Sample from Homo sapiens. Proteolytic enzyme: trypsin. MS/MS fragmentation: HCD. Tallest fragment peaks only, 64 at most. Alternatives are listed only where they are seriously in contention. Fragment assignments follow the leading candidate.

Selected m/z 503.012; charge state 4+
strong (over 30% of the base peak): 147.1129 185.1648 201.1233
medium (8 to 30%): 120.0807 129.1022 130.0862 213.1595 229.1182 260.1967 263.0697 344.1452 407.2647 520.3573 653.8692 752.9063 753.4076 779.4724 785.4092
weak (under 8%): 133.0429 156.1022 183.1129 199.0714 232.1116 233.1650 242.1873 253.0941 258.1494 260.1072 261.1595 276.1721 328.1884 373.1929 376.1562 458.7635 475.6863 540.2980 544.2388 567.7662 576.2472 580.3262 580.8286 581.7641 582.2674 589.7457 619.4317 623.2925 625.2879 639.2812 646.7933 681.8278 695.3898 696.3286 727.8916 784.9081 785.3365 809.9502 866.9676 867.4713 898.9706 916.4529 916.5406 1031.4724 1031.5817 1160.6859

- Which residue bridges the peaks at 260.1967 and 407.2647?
  A residue mass of 147.0684, that of phenylalanine (F), matches the observed gap of 147.0680.

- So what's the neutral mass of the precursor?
  2008.019 Da = 4 × (m/z − 1.00728).

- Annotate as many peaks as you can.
  y1 +K = 147.1129, y2 +L = 260.1967, y3 +F = 407.2647, y4 +L = 520.3573, y7(2+) +HC[Carbamidomethyl]V = 458.7635, y9(2+) +KD = 580.3262, b2 +VI = 213.1595, b3 +D = 328.1884, y1-H2O = 129.1022, y1-NH3 = 130.0862, y2-H2O = 242.1873, a2 = 185.1648, int(DLD) = 344.1452, int(C[Carbamidomethyl]VL) = 373.1929, int(LDM[Oxidation]) = 376.1562, Imm-F = 120.0807, Imm-C(cam) = 133.0429, y9(2+) M+1 = 580.8286

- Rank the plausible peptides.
  VIDLDM[Oxidation]FKDHC[Carbamidomethyl]VLFLK
Estimated probability: 99%
Other possibilities: none in contention

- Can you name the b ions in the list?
  b2 and b3.

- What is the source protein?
  Prolyl endopeptidase-like (PREPL, Q4J6C6), residues 349 to 364.

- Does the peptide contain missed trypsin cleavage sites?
  n = 1; after K8.